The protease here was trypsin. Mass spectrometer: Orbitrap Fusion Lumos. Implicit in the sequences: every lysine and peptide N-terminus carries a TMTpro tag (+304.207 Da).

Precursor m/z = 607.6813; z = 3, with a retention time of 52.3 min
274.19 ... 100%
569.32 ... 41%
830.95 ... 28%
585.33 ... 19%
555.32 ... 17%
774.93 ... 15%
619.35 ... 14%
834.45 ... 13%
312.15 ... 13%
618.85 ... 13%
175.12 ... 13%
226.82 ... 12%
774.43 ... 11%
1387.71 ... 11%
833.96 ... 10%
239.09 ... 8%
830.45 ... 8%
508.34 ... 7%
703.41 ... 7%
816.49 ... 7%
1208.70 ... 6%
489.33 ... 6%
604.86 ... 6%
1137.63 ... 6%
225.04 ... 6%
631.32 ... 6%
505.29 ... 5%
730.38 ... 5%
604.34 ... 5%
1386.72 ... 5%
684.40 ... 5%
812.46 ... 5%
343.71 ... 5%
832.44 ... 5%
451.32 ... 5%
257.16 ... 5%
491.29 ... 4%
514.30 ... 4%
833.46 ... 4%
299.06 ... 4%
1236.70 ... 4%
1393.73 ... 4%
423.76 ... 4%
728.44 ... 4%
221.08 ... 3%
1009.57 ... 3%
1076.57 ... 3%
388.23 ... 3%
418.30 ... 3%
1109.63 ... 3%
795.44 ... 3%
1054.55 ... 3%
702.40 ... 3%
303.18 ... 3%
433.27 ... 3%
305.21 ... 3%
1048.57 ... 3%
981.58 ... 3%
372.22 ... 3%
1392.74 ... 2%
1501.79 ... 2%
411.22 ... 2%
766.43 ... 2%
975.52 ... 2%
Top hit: RVGGATYQVPVDVR (secure)
Protein: Small ribosomal subunit protein uS7 (rpsG, Q6MJ12)
Residues: 80-93
Organism: Bdellovibrio bacteriovorus
Precursor neutral mass: 1820.022 Da
Order not fixed by the main ion series: R1-A5, P10-D12
Peak identities: 175.12 (y1+), 257.16 (y2-NH3+), 274.19 (y2+), 305.21 (whole tag), 312.15 (internal-PVD), 411.22 (internal-VPVD), 423.76 (b6++), 505.29 (b7++), 569.32 (b8++), 585.33 (y5+), 618.85 (b9++), 619.35 (b9++ isotope), 684.40 (y6+), 728.44 (b5-NH3+), 774.43 (b12++), 774.93 (b12++ isotope), 795.44 (y7-NH3+), 812.46 (y7+), 975.52 (y8+), 981.58 (a7+), 1009.57 (b7+), 1076.57 (y9+), 1109.63 (a8+), 1137.63 (b8+), 1208.70 (a9+), 1236.70 (b9+)